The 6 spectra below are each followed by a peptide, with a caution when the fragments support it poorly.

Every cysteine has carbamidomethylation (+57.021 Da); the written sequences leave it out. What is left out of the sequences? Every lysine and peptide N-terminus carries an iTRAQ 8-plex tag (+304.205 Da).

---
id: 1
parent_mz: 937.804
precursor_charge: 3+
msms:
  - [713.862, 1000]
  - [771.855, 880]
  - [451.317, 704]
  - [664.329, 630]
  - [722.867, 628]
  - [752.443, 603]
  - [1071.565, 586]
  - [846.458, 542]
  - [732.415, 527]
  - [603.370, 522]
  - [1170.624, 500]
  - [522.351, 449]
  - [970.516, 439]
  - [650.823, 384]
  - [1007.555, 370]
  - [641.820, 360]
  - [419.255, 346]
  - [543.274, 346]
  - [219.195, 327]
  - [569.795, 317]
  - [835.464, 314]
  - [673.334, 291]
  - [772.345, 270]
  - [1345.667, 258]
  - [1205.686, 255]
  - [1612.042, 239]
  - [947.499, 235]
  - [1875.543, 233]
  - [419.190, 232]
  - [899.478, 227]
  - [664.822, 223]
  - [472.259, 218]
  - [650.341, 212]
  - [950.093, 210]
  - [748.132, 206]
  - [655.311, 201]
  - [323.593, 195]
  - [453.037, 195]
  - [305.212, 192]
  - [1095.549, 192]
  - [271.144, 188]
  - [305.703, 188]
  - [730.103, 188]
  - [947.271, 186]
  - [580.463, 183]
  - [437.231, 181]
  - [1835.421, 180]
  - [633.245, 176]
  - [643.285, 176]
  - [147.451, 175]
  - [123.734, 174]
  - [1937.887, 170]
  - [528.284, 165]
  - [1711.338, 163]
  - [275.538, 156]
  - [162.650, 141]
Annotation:
- 451.317: y1 +K
- 522.351: y2 +A
- 752.443: y4 +TE
- 899.478: y5 +M(+15.99)
- 970.516: y6 +A
- 1071.565: y7 +T
- 1170.624: y8 +V
- 419.255: b1 +N
- 603.370: b3 +AL
- 732.415: b4 +E
- 846.458: b5 +N
- 947.499: b6 +T
- 1345.667: b11-H3PO4
- 305.212: tag ion
Likeliest peptide: NALENTS(+79.97)SAGNVVVTAM(+15.99)TEAK [65%]; NALENTSS(+79.97)AGNVVVTAM(+15.99)TEAK [30%]

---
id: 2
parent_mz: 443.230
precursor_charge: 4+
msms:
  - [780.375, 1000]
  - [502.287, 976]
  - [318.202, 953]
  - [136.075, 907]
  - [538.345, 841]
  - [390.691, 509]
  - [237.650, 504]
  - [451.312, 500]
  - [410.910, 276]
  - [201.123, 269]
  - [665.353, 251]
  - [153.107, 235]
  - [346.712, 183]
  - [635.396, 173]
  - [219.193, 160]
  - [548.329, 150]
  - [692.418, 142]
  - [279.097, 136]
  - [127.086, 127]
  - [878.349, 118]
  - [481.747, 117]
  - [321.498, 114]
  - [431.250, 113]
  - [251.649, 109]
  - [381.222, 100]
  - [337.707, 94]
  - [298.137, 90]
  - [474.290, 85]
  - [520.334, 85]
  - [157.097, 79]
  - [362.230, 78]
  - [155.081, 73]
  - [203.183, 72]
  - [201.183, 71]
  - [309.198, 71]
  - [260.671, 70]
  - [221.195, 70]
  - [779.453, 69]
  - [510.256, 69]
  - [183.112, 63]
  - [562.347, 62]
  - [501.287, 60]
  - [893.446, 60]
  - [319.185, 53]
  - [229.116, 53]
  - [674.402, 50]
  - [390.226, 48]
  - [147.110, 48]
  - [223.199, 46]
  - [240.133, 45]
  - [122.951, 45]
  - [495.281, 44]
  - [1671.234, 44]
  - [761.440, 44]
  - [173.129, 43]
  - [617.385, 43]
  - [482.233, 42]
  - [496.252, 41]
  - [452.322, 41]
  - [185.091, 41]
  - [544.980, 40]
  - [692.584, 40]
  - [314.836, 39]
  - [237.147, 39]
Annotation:
- 451.312: y1 +K
- 538.345: y2 +S
- 635.396: y3 +P
- 318.202: y3^2
- 692.418: y4 +G
- 346.712: y4^2
- 779.453: y5 +S
- 390.226: y5^2
- 362.230: b1 +G
- 878.349: b5
- 520.334: y2-H2O
- 260.671: y2-H2O^2
- 617.385: y3-H2O
- 309.198: y3-H2O^2
- 674.402: y4-H2O
- 337.707: y4-H2O^2
- 761.440: y5-H2O
- 381.222: y5-H2O^2
- 495.281: y7-H2O^2
- 431.250: b2-H3PO4
- 502.287: b3-H3PO4
- 665.353: b4-H3PO4
- 780.375: b5-H3PO4
- 127.086: int GP-CO
- 155.081: int GP
- 157.097: int PS-CO
- 183.112: int LS-H2O
- 185.091: int PS
- 201.123: int LS
- 229.116: int DL
- 279.097: int YD
- 136.075: imm(Y)
Likeliest peptide: GS(+79.97)AYDLSGPSK [99%]
Elemental formula: C60[13C]14H121N18[15N]2O27P | Share of listed intensity explained: 70% | Bonds covered: 7 of 10 | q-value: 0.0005

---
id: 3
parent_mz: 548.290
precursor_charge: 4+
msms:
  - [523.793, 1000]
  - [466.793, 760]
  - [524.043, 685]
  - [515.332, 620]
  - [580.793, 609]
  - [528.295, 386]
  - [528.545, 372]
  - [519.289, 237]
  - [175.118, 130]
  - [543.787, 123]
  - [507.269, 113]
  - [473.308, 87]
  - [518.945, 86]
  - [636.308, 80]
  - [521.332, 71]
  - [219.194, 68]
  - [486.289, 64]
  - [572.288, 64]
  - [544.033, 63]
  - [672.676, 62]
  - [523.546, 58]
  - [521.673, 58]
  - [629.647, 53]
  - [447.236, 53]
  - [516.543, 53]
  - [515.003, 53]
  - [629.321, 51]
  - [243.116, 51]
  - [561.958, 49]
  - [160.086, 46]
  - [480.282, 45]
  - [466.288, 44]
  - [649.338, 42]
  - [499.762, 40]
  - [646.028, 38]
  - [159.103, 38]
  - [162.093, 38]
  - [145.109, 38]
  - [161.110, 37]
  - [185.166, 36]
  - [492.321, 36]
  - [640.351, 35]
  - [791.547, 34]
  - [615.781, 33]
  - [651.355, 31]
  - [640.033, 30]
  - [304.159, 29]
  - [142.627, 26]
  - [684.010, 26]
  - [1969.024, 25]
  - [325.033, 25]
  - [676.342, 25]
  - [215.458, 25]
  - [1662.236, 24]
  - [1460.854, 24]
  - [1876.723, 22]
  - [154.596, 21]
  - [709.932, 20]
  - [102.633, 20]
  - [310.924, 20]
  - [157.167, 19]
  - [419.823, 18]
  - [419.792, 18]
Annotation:
- 175.118: y1 +R
- 304.159: y2 +E
- 466.793: y5^2 +PKV
- 649.338: y8^2 +PST(+79.97)
- 518.945: y10^3 +TR
- 561.958: y11^3 +E
- 507.269: b2 +SD
- 636.308: b3 +E
- 447.236: b5^2 +TR
- 672.676: b12^3
- 580.793: b8-H3PO4^2
- 629.321: b9-H3PO4^2
- 523.793: p-H3PO4^4
- 543.787: p-H2O^4
- 544.033: p-NH3^4
- 524.043: p-H3PO4^4 13C
Likeliest peptide: SDETRPST(+79.97)PKVER [85%]; SDETRPS(+79.97)TPKVER [15%]
Elemental formula: C75[13C]14H153N26[15N]2O33P | Share of listed intensity explained: 55% | Bonds covered: 6 of 12

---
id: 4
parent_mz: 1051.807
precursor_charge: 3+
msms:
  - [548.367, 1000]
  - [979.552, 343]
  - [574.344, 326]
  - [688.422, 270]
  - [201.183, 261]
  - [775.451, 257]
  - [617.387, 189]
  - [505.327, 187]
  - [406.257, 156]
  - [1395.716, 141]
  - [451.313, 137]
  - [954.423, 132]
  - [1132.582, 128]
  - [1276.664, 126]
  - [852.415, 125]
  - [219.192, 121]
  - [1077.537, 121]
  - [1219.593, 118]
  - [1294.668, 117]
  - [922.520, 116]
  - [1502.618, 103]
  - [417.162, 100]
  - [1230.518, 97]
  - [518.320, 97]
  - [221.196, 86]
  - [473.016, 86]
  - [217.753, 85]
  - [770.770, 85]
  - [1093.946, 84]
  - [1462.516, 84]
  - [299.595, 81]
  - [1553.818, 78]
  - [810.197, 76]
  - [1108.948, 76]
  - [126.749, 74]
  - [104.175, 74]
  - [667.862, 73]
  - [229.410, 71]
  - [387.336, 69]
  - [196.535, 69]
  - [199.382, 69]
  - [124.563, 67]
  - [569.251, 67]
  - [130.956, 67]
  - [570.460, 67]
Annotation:
- 451.313: y1 +K
- 548.367: y2 +P
- 1077.537: y7
- 406.257: b1 +T
- 505.327: b2 +V
- 617.387: y3-H3PO4
- 688.422: y4-H3PO4
- 775.451: y5-H3PO4
- 922.520: y6-H3PO4
- 979.552: y7-H3PO4
- 1294.668: y10-H3PO4
- 1395.716: y11-H3PO4
- 574.344: b3-H3PO4
- 852.415: b5-H2O
- 1132.582: b9-H3PO4
- 1219.593: b10-H3PO4
- 417.162: int ATED
Likeliest peptide: TVS(+79.97)PTSGSESGQSATEDAGFSAS(+79.97)PK [95%]
Elemental formula: C111[13C]14H203N33[15N]2O55P2 | Share of listed intensity explained: 60% | Bonds covered: 5 of 24

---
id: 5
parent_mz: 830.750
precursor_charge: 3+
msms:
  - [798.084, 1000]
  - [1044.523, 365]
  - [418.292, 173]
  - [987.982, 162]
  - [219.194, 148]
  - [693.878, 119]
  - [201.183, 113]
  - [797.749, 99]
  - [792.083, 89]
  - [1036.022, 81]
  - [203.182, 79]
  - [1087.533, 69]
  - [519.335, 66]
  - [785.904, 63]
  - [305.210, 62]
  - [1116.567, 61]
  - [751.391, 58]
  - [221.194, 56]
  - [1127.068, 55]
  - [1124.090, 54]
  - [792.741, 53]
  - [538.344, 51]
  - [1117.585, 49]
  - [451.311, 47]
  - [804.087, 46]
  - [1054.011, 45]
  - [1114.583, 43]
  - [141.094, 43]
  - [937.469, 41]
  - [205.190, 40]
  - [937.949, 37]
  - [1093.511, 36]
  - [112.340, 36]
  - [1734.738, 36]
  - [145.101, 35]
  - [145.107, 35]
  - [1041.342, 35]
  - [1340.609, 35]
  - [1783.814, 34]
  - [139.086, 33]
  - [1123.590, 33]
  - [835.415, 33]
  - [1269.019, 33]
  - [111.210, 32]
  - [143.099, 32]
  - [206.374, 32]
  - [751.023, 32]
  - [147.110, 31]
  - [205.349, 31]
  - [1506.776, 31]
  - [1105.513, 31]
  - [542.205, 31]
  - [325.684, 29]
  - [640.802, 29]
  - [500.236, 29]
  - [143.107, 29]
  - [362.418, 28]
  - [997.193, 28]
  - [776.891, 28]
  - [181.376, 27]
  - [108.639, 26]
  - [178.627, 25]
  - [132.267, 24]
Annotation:
- 451.311: y1 +K
- 538.344: y2 +S
- 693.878: y10^2
- 751.391: y11^2 +D
- 418.292: b1 +L
- 519.335: b2 +T
- 785.904: y12-H3PO4^2
- 987.982: y16-H3PO4^2
- 798.084: p-H3PO4^3
- 305.210: tag ion
Likeliest peptide: LTSTDS(+79.97)DRVSGNSTFSK [65%]; LTS(+79.97)TDSDRVSGNSTFSK [10%]; LTST(+79.97)DSDRVSGNSTFSK [5%]; LTSTDSDRVSGNS(+79.97)TFSK [5%]

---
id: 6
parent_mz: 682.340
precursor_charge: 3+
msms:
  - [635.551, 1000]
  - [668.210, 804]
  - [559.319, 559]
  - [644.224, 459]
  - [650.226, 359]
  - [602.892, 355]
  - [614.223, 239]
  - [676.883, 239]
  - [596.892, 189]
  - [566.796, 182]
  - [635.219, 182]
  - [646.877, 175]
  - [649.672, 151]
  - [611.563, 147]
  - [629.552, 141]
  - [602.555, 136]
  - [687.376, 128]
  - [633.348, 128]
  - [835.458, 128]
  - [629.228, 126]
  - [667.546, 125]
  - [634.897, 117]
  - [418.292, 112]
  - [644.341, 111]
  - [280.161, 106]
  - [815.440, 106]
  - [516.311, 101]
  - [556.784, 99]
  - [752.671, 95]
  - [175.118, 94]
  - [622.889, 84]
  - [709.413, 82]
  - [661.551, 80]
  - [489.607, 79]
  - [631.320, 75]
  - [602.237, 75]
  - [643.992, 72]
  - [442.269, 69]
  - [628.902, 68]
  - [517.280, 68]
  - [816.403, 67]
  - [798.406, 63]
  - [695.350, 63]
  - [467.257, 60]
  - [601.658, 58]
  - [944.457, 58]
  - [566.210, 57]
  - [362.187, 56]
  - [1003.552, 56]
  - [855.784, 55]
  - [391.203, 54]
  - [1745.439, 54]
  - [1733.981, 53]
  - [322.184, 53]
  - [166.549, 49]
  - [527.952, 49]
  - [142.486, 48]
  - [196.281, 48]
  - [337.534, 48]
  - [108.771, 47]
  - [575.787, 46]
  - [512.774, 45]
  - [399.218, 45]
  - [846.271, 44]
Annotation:
- 175.118: y1 +R
- 559.319: y5
- 280.161: y5^2
- 687.376: y6 +Q
- 815.440: y7 +Q
- 944.457: y8 +E
- 556.784: y10^2 +PA
- 418.292: b1 +L
- 709.413: b3 +YQ
- 798.406: y7-NH3
- 399.218: y7-H2O^2
- 835.458: b5-H3PO4
- 1003.552: b7-H3PO4
- 649.672: p-H3PO4^3
Likeliest peptide: LYQGS(+79.97)PAEQQPSTVR [99%]
Elemental formula: C78[13C]7H138N24[15N]O31P | Share of listed intensity explained: 20% | Bonds covered: 8 of 14 | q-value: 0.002

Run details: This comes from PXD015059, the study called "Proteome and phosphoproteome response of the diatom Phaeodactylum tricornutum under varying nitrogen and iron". Organism(s): Phaeodactylum tricornutum. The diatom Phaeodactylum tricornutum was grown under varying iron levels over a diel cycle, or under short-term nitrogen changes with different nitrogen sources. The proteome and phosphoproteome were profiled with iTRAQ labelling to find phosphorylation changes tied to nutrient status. Protease for the digest: trypsin. Which instrument? LTQ Orbitrap Velos.